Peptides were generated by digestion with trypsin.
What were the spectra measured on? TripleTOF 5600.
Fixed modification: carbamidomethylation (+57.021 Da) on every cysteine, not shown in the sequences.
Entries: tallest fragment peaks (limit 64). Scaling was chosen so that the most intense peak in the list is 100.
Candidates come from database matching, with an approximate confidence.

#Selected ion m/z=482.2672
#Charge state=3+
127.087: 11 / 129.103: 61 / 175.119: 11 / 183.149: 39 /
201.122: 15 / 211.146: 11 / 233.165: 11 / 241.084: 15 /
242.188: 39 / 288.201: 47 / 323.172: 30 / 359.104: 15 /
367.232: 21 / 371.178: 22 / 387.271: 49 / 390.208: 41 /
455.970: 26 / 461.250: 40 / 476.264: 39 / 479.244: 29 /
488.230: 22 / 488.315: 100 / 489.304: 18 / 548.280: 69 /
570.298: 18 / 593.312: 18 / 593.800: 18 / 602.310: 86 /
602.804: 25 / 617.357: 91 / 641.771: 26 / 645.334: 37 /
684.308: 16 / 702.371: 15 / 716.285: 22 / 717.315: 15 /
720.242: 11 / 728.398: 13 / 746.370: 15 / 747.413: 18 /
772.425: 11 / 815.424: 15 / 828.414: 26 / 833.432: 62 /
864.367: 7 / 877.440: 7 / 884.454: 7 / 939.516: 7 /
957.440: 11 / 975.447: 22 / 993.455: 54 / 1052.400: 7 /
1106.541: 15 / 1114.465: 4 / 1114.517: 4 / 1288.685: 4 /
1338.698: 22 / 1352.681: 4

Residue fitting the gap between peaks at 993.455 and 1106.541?
They sit 113.086 apart, and that matches leucine or isoleucine (L/I) (residue mass 113.084).

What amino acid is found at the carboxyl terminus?
Arginine (R)

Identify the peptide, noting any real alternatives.
#1 LKPICSEETVLR (99%)

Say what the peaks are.
175.119 = y(1) | 201.122 = int. TV | 242.188 = b(2) | 288.201 = y(2) | 387.271 = y(3) | 476.264 = precursor-H2O 3+ | 479.244 = b(8) 2+ | 488.230 = y(8)-H2O 2+ | 488.315 = y(4) | 570.298 = b(10)-H2O 2+ | 593.312 = y(10)-H2O 2+ | 593.800 = y(10)-NH3 2+ | 602.310 = y(10) 2+ | 617.357 = y(5) | 716.285 = int. PICSEE | 728.398 = y(6)-H2O | 815.424 = y(7)-H2O | 828.414 = b(7) | 833.432 = y(7) | 975.447 = y(8)-H2O | 993.455 = y(8) | 1106.541 = y(9)

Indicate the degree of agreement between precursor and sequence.
Theory gives m/z 482.2658; the error is then +2.9 ppm.

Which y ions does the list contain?
y1, y2, y3, y4, y5, y7, y8, y9 and y10.

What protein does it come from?
Heat shock protein family A (Hsp70) member 12A (A0A4X1T0N6), residues 117 to 128; the same sequence is also encoded elsewhere (other genes: 3).

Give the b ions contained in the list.
b2, b7 and b8.